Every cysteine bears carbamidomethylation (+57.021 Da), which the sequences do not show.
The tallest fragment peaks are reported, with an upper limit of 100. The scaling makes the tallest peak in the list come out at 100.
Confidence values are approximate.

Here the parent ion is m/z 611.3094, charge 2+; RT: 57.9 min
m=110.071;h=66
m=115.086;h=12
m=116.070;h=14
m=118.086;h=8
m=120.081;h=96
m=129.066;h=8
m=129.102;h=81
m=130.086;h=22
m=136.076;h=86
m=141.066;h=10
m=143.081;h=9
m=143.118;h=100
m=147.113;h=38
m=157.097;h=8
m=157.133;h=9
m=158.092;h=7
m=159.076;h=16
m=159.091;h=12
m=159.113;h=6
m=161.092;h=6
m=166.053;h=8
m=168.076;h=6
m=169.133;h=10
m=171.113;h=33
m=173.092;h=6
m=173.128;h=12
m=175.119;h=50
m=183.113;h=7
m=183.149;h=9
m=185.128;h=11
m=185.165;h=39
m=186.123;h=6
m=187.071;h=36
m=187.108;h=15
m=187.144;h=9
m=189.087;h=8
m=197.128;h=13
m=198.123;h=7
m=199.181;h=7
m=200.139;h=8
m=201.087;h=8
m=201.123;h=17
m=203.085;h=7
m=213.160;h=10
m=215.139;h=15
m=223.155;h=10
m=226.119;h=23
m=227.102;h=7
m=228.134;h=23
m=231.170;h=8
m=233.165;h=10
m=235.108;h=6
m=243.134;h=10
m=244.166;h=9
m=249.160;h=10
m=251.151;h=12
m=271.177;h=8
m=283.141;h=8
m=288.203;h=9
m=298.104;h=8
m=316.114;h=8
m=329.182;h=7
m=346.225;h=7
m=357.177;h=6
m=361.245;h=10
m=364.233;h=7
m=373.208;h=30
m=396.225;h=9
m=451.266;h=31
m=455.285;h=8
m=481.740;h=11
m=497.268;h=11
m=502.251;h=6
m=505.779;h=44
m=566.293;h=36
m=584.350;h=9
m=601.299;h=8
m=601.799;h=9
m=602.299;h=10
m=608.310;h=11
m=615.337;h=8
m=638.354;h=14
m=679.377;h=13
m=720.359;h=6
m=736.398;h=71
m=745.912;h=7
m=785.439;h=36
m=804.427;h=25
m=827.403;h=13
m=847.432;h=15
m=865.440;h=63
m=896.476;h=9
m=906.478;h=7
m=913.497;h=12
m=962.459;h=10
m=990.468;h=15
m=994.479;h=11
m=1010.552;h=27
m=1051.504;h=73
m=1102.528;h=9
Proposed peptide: GLGEEGIDYLR - 99%
Formula: C53H84N14O19
Calculated monoisotopic mass: 1220.6037 Da
Error: +0.4 ppm
Backbone bonds with an ion: 9 of 10
Cleavage: one end was not made by the enzyme
Assigned peaks:
m/z 136.076: Imm-Y
m/z 143.118: a2
m/z 158.092: y1-NH3
m/z 171.113: b2
m/z 175.119: y1
m/z 200.139: a3
m/z 228.134: b3
m/z 271.177: y2-NH3
m/z 288.203: y2
m/z 298.104: GEE-H2O internal
m/z 316.114: GEE internal
m/z 329.182: a4
m/z 357.177: b4
m/z 451.266: y3
m/z 566.293: y4
m/z 602.299: prec-H2O^2
m/z 679.377: y5
m/z 736.398: y6
m/z 847.432: y7-H2O
m/z 865.440: y7
m/z 994.479: y8
m/z 1051.504: y9

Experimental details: Proteins were proteolysed with trypsin. Fragmentation by HCD; spectra measured on Orbitrap Exploris 480.